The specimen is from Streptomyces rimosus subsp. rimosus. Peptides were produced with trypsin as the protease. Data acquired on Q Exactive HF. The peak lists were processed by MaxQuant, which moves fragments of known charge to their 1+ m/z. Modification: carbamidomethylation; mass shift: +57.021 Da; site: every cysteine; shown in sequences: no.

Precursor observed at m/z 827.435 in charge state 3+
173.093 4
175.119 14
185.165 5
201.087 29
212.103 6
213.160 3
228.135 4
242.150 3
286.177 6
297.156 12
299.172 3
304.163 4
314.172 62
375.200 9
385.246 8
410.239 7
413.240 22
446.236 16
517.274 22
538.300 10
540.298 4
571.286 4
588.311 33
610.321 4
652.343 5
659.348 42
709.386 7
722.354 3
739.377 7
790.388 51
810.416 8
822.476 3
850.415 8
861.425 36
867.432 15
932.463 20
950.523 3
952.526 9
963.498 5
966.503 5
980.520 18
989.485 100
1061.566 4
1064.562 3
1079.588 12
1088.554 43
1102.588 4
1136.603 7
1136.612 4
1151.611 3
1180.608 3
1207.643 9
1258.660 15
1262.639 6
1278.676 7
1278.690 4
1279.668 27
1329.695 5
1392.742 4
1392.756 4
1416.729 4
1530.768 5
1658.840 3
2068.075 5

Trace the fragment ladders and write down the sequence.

The precursor is at m/z 827.435, its charge is 3+, and its neutral mass is 2479.283 Da.

With water plus a proton (19.018) as the starting point, the y ladder from the C-terminus reads:
y1 175.119: +156.101 = R
y2 304.163: +129.044 = E
y3 375.200: +71.037 = A
y4 446.236: +71.036 = A
y5 517.274: +71.038 = A
y6 588.311: +71.037 = A
y7 659.348: +71.037 = A
y8 790.388: +131.040 = M
y9 861.425: +71.037 = A
y10 932.463: +71.038 = A
y11 989.485: +57.022 = G
y12 1088.554: +99.069 = V
y14 1258.660: +170.106 = perhaps A + V, or G + L/I (order unknown)
y15 1329.695: +71.035 = A
y16 1416.729: +87.034 = S
y17 1530.768: +114.039 = N
y18 1658.840: +128.072 = Q
y? 2068.075: +409.235 = an open gap
Delta (MH+ - last y): 412.22 = an open gap

b series (read from the N-terminus; start 1.007, a proton):
b2 201.087: +200.080 = perhaps A + E (order unknown)
b3 314.172: +113.085 = L/I
b4 413.240: +99.068 = V
b? 709.386: +296.146 = an open gap
b? 822.476: +113.090 = L/I
b? 1151.611: +329.135 = an open gap
b? 1279.668: +128.057 = perhaps Q, or A + G (order unknown)
b? 1392.742: +113.074 = L/I

Across the two ladders, b 1279.668 to the complement of y 1258.660: 57.03 = G

The steps fix {200.080}LV{296.146}LQNSAGLVGAAMAAAAAER, where a mass stands for residues that they leave open. Leu and Ile weigh the same, so both are written L.

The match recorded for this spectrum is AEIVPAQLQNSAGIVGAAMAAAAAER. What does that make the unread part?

200.080: AE, 200.080 by calculation
296.146: PAQ, 296.148 by calculation
The whole peptide comes to 2479.285 Da, against 2479.283 measured.

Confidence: very strong, 99%
Matched peaks: {"173.093": "a2", "175.119": "y1", "185.165": "int IV-CO", "201.087": "b2", "213.160": "int IV", "228.135": "int VGA", "242.150": "int QL", "286.177": "a3", "297.156": "int PAQ", "299.172": "int VGAA", "304.163": "y2", "314.172": "b3", "375.200": "y3", "385.246": "a4", "410.239": "int PAQL", "413.240": "b4", "446.236": "y4", "517.274": "y5", "538.300": "int PAQLQ", "571.286": "y6-NH3", "588.311": "y6", "652.343": "int PAQLQN", "659.348": "y7", "709.386": "b7", "790.388": "y8", "822.476": "b8", "861.425": "y9", "932.463": "y10", "989.485": "y11", "1088.554": "y12", "1151.611": "b11", "1258.660": "y14", "1262.639": "b13-NH3", "1279.668": "b13", "1329.695": "y15", "1392.742": "b14", "1416.729": "y16", "1530.768": "y17", "1658.840": "y18", "2068.075": "y22"}